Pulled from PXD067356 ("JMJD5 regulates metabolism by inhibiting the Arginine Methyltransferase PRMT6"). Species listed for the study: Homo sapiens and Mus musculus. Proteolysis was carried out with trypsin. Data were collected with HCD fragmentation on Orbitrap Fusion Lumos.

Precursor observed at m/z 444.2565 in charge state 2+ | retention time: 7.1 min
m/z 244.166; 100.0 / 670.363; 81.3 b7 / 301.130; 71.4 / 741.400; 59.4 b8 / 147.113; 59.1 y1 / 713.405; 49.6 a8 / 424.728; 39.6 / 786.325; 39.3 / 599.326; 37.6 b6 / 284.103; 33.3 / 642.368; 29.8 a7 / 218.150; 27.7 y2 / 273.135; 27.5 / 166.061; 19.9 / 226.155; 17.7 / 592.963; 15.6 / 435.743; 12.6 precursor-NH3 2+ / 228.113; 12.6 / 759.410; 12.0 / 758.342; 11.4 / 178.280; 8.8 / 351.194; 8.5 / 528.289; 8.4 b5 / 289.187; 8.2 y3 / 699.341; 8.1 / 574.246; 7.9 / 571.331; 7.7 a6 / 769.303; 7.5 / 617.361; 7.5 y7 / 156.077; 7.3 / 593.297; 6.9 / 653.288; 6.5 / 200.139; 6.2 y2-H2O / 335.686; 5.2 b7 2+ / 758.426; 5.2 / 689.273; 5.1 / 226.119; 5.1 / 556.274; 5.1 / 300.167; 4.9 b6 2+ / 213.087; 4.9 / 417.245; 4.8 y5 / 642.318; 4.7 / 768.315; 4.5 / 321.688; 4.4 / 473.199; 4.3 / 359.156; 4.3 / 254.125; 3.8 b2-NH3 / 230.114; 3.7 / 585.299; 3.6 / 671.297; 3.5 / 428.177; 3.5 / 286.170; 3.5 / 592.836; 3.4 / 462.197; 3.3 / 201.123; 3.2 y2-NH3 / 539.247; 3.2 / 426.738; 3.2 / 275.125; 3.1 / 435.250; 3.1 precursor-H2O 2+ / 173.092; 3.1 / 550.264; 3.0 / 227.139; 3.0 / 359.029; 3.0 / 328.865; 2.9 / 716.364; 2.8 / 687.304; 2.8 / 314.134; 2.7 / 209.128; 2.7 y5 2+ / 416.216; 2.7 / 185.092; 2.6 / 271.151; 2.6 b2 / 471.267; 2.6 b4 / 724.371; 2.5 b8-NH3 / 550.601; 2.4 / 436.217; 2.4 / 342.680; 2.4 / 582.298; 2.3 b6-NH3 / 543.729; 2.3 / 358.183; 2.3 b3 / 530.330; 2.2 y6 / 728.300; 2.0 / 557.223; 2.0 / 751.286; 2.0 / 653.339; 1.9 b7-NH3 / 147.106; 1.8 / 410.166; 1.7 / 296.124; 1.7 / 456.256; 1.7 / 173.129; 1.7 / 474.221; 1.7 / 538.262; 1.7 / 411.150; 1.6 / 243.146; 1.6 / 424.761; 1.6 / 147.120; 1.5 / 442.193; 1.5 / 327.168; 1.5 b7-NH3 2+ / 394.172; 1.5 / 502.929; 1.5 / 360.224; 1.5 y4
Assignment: NRSIGAAAK
P(correct): 99%
PTMs: none; Molecular formula: C36H66N14O12; Calculated monoisotopic mass: 886.4985 Da; Mass error: -0.0 ppm; Bonds covered: 7 of 8; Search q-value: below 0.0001; Measured neutral mass: 886.498 Da; Order not shown by the fragments: N1-R2